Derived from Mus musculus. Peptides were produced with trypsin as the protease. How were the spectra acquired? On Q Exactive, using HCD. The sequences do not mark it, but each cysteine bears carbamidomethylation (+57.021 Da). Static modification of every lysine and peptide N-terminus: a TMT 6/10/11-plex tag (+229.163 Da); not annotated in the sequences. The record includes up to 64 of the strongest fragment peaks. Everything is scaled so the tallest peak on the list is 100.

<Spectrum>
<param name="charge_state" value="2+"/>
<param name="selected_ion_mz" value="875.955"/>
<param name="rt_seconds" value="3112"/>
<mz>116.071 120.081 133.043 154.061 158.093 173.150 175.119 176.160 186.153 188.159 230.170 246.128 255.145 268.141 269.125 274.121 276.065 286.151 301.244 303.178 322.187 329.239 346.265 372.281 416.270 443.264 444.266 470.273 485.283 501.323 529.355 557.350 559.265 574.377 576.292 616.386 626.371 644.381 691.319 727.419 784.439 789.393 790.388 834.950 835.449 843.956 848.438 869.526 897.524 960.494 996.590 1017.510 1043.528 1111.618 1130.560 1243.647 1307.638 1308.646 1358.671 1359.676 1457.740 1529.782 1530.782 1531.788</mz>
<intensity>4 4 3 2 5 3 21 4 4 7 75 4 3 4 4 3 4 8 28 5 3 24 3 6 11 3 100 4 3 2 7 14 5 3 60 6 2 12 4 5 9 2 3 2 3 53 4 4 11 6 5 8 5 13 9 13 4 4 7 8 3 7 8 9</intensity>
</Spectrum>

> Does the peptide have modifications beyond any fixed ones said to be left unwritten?
Yes. Reportable: oxidation on M5.

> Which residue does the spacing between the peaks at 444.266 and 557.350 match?
A residue mass of 113.084, that of leucine or isoleucine (L/I), matches the observed gap of 113.084.

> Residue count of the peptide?
The peptide is 13 residues long.

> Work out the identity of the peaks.
y_1 = 175.119 | y_2 = 303.178 | y_4 = 576.292 | y_5 = 691.319 | y_6 = 790.388 | y_8 = 960.494 | y_11 = 1307.638 | b_1 = 329.239 | b_2 = 444.266 | b_3 = 557.350 | b_4 = 644.381 | b_6 = 848.438 | y_1-NH3 = 158.093 | y_2-NH3 = 286.151 | y_4-NH3 = 559.265 | y_9-CH4SO = 1043.528 | y_10-CH4SO = 1130.560 | y_11-CH4SO = 1243.647 | y_12-CH4SO = 1358.671 | b_4-H2O = 626.371 | b_5-CH4SO = 727.419 | b_6-CH4SO = 784.439 | b_7-CH4SO = 897.524 | b_8-CH4SO = 996.590 | b_9-CH4SO = 1111.618 | a_1 = 301.244 | a_2 = 416.270 | a_3 = 529.355 | a_4 = 616.386 | precursor-CH4SO 2+ = 843.956 | int CI-CO = 246.128 | int CI = 274.121 | int DC = 276.065 | immonium C(cam) = 133.043 | cleaved tag = 230.170 | y_11 isotope = 1308.646 | y_12-CH4SO isotope = 1359.676

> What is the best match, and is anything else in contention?
VDISM[Oxidation]GLVDCIQR
Est. probability: 0.99
Competing matches: none

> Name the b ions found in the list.
b1, b2, b3, b4 and b6.

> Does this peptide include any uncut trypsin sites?
The peptide contains none.

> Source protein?
Carnitine O-palmitoyltransferase 1, muscle isoform (Cpt1b, Q924X2), residues 77 to 89.

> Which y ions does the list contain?
y1, y2, y4, y5, y6, y8 and y11.